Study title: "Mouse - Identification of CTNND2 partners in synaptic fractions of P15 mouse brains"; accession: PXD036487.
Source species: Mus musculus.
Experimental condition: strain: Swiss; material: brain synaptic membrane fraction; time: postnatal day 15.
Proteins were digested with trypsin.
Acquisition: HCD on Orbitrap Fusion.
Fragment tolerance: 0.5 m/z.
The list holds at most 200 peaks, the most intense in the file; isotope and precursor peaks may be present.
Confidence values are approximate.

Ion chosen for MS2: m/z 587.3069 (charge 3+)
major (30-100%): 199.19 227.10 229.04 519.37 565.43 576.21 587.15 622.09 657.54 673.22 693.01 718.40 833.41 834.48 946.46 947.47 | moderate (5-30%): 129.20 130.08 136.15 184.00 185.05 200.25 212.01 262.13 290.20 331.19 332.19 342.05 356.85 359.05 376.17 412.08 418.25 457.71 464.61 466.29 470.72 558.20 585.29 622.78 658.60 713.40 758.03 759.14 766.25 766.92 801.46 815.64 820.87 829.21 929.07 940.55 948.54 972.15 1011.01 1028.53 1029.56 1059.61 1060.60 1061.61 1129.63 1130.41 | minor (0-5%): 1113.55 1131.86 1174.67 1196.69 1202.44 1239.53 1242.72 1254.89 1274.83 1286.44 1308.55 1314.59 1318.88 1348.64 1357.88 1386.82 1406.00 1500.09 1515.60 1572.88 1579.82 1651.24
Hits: {"NNFAALTNLQDRAPSK": "99%"}
PTMs: none; Chemical formula: C75H122N24O25; Precursor mass error: -1.4 ppm; Intensity explained: 31%; Cleavages seen: 11 of 15; Protein: 3',5'-cyclic-AMP phosphodiesterase 4D (Pde4d, Q01063); Residues: 177-192; Organism: Mus musculus; Stretches of unproven order: R12-A13, P14-K16
Ion assignments:
- y3, 331.19
- y5, 558.20
- y6, 673.22
- y7, 801.46
- y8++, 457.71
- y9, 1028.53
- y10, 1129.63
- y10++, 565.43
- y11, 1242.72
- y11++, 622.09
- y12++, 657.54
- y13++, 693.01
- y14++, 766.25
- b2, 229.04
- b3, 376.17
- b11, 1202.44
- b2-NH3, 212.01
- b3-NH3, 359.05